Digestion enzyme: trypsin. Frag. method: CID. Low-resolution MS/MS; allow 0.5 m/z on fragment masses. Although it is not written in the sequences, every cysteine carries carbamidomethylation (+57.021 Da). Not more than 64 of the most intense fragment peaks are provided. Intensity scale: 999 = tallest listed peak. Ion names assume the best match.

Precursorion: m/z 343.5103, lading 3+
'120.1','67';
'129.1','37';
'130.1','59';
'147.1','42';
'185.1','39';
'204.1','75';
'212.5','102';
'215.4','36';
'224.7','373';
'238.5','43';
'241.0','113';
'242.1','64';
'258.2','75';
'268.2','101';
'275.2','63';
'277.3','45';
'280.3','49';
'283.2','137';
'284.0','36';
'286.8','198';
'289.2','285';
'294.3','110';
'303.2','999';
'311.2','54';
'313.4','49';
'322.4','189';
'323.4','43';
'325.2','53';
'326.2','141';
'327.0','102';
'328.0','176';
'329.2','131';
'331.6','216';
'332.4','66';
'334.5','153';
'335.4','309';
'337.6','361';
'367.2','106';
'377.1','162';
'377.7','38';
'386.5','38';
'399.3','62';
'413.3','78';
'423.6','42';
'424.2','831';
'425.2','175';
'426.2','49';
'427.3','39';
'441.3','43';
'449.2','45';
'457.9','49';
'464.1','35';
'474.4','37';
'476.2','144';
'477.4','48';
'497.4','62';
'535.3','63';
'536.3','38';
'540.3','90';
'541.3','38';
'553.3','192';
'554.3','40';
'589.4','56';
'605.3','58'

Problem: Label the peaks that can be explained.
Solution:
147.1: y1
204.1: y2
367.2: y3
424.2: y4
212.5: y4 2+
553.3: y5
258.2: b2
476.2: b4
605.3: b5
303.2: b5 2+
331.6: b6 2+
129.1: y1-H2O
268.2: y5-H2O 2+
311.2: b3-H2O
294.3: b5-H2O 2+
337.6: p-H2O 3+
120.1: imm. F
425.2: y4 isotope
477.4: b4 isotope
554.3: y5 isotope

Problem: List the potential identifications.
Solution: TRAFEGYGK (0.99)

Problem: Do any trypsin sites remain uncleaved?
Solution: The peptide has 1, after R2.

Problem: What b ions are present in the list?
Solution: b2, b4, b5 and b6.